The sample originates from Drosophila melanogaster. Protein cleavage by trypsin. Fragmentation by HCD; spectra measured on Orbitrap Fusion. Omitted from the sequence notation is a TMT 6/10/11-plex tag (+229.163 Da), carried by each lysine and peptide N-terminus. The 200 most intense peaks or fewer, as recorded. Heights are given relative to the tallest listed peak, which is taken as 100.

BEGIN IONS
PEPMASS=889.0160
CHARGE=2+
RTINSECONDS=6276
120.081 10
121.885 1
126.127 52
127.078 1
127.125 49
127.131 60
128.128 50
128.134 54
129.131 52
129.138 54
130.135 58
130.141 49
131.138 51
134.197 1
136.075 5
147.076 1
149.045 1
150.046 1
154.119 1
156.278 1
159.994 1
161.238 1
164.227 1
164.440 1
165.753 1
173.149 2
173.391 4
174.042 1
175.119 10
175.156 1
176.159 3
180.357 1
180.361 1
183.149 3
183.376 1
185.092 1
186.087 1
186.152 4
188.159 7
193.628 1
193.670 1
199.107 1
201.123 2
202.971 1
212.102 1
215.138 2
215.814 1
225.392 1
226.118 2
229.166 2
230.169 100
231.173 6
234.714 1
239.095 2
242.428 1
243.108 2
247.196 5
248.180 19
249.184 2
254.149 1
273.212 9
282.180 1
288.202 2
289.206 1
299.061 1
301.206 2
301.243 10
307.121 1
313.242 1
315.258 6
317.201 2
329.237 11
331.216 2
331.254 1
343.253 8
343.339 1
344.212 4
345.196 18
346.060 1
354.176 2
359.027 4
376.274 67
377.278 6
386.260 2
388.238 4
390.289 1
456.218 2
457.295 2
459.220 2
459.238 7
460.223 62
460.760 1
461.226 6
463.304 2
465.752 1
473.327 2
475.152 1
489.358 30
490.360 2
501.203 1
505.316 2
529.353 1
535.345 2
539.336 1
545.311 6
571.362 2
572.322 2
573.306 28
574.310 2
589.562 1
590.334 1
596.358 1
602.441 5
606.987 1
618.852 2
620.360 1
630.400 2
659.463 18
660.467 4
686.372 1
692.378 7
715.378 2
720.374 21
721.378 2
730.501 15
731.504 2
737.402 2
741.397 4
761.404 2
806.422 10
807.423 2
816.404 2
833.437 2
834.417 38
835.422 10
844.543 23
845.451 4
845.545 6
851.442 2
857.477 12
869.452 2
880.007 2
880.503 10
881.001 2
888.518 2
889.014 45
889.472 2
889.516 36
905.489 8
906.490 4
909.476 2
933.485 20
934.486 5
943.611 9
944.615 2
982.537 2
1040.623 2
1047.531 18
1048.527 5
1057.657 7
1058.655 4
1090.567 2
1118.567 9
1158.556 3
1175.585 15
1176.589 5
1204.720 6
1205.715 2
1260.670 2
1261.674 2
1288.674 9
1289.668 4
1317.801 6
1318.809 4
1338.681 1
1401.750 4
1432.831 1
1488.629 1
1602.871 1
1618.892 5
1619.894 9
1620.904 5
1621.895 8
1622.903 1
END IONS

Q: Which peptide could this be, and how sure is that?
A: DDLFNVNAGIIK, 0.99

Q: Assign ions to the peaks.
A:
Imm-F 120.081
tag reporter 126.127
tag reporter 127.125
tag reporter 127.131
tag reporter 128.128
tag reporter 128.134
tag reporter 129.131
tag reporter 129.138
tag reporter 130.135
tag reporter 130.141
tag reporter 131.138
NA internal 186.087
intact tag 230.169
intact tag M+1 231.173
NAG internal 243.108
a(1) 317.201
b(1) 345.196
y(1) 376.274
y(1) M+1 377.278
b(2) 460.223
b(2) M+1 461.226
y(2) 489.358
y(2) M+1 490.360
a(3) 545.311
b(3) 573.306
b(3) M+1 574.310
y(3) 602.441
y(4) 659.463
y(4) M+1 660.467
a(4) 692.378
b(4) 720.374
b(4) M+1 721.378
y(5) 730.501
y(5) M+1 731.504
a(5) 806.422
a(5) M+1 807.423
b(5)-18 816.404
b(5) 834.417
b(5) M+1 835.422
y(6) 844.543
y(6) M+1 845.545
precursor-18(2+) 880.007
precursor-17(2+) 880.503
precursor-17(2+) M+1 881.001
precursor(2+) 889.014
precursor(2+) M+1 889.516
a(6) 905.489
a(6) M+1 906.490
b(6) 933.485
b(6) M+1 934.486
y(7) 943.611
y(7) M+1 944.615
y(8)-17 1040.623
b(7) 1047.531
b(7) M+1 1048.527
y(8) 1057.657
y(8) M+1 1058.655
a(8) 1090.567
b(8) 1118.567
b(9)-17 1158.556
b(9) 1175.585
b(9) M+1 1176.589
y(9) 1204.720
y(9) M+1 1205.715
a(10) 1260.670
a(10) M+1 1261.674
b(10) 1288.674
b(10) M+1 1289.668
y(10) 1317.801
y(10) M+1 1318.809
b(11) 1401.750
y(11) 1432.831

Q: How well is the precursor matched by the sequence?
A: m/z calculated: 889.0166. Resulting error: -0.7 ppm.

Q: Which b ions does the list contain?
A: b1, b2, b3, b4, b5, b6, b7, b8, b9, b10 and b11.